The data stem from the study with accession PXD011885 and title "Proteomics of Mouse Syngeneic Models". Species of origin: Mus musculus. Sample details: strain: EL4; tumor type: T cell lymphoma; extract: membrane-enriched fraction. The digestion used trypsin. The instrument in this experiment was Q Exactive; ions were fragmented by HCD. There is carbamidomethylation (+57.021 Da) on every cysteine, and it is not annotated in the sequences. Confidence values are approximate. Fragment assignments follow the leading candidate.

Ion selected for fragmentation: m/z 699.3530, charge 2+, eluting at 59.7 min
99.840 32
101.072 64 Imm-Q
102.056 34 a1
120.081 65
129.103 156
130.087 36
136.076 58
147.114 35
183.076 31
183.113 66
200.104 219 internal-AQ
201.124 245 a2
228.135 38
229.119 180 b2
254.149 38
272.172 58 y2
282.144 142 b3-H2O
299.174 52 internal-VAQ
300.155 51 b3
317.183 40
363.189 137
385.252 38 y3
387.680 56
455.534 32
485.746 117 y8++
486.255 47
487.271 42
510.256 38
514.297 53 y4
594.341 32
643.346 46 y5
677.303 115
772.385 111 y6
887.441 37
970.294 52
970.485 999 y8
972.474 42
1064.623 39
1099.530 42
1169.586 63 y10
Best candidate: EVAQPTEEELPR - secure
Precursor error: +5.7 ppm; Matched intensity: 65%; Bonds covered: 8 of 11; Species: Mus musculus; Measured neutral mass: 1396.691 Da; Order not shown by the fragments: E1-V2, P5-T6, P11-R12